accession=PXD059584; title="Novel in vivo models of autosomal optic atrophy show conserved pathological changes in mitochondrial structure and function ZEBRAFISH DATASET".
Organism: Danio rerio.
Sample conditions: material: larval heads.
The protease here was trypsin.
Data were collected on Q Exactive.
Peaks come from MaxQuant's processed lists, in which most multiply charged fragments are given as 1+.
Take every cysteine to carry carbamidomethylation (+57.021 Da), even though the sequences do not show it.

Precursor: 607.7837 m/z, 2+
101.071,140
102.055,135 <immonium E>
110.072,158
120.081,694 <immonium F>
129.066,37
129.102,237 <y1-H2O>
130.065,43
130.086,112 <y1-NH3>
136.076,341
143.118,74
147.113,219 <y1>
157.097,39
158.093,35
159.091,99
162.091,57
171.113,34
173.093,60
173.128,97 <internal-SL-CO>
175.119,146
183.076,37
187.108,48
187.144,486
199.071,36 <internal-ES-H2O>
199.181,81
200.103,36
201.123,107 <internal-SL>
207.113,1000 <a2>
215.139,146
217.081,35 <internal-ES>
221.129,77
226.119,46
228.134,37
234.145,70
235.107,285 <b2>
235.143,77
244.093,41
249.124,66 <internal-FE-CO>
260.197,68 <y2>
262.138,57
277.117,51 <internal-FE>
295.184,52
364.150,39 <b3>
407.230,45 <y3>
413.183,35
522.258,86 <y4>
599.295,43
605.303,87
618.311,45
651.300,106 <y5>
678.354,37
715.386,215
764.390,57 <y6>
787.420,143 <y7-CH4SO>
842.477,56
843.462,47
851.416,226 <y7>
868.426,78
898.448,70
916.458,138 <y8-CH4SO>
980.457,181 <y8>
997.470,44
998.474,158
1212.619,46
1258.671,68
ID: SFESLEDM(ox)LK
Conf.: 99%
Modifications: oxidation on M8; Chemical formula: C52H83N11O20S; Calculated monoisotopic mass: 1213.5537 Da; Error: -0.7 ppm; Bonds covered: 8 of 9; Protein's organism: Danio rerio